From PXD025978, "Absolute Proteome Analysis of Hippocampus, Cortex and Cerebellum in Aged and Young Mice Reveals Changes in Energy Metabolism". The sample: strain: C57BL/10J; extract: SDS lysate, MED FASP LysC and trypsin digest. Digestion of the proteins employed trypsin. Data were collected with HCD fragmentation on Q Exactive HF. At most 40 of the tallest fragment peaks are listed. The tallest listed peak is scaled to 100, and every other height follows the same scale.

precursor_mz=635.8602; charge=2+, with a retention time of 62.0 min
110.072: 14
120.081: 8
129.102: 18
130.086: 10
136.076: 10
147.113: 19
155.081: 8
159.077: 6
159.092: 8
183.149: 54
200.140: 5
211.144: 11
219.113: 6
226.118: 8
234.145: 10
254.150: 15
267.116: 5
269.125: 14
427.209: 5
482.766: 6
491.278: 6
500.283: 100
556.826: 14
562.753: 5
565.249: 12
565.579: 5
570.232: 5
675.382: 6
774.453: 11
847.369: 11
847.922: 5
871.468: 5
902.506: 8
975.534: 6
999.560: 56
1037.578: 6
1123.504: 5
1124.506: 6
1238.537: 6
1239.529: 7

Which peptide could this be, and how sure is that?
ASLPQVERGVSK (prob. 0.99)

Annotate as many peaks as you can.
129.102 y1-H2O | 130.086 y1-NH3 | 147.113 y1 | 159.077 b2 | 183.149 int LP-CO | 211.144 int LP | 226.118 int PQ | 234.145 y2 | 254.150 b3-H2O | 491.278 y9-H2O++ | 500.283 y9++ | 556.826 y10++ | 675.382 y6 | 774.453 y7 | 902.506 y8 | 999.560 y9 | 1037.578 b10

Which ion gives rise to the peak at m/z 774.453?
m/z 774.453 = y7; the last 7 residues (VERGVSK), charge 1+.